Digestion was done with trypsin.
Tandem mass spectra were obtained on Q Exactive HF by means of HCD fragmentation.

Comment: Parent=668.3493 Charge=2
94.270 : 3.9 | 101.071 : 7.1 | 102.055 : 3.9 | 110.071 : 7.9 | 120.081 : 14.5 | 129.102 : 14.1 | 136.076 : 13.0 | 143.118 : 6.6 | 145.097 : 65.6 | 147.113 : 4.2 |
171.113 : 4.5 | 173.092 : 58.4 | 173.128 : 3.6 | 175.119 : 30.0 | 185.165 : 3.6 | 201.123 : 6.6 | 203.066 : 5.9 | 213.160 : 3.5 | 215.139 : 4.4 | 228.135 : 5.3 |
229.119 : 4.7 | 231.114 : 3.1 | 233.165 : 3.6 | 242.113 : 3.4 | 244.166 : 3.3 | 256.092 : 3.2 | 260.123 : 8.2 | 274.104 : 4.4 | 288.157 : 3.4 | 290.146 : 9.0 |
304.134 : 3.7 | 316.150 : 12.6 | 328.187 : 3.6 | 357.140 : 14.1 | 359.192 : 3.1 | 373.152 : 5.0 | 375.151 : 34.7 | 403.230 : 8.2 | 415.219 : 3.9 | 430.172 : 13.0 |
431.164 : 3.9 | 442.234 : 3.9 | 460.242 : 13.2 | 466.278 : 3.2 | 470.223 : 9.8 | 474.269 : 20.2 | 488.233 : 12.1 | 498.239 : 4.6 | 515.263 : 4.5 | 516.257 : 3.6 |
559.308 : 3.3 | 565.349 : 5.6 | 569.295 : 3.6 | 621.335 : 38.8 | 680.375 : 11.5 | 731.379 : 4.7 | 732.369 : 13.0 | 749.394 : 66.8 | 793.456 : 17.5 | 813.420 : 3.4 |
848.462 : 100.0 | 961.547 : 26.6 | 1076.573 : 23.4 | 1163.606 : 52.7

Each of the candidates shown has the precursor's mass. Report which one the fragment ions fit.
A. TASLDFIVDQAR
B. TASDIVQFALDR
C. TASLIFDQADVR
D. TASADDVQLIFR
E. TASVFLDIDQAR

B fits best. Matched b and y ions stand at 7 for A, 14 for B, 5 for C, 5 for D and 6 for E.

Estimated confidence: confident, 99%
Peak annotations: imm(Q) (101.071) | imm(F) (120.081) | a2 (145.097) | b2 (173.092) | y1 (175.119) | int(IV-CO) (185.165) | int(DI-CO) (201.123) | int(SD) (203.066) | int(IV) (213.160) | int(VQ) (228.135) | int(DI) (229.119) | b3-H2O (242.113) | int(ASD-H2O) (256.092) | b3 (260.123) | int(ASD) (274.104) | y2 (290.146) | int(SDI) (316.150) | int(DIV) (328.187) | b4-H2O (357.140) | b4 (375.151) | y3 (403.230) | int(SDIV) (415.219) | a5 (460.242) | b5-H2O (470.223) | y4 (474.269) | b5 (488.233) | b6-H2O (569.295) | y5 (621.335) | y6-H2O (731.379) | y6-NH3 (732.369) | y6 (749.394) | y7 (848.462) | y8 (961.547) | y9 (1076.573) | y10 (1163.606)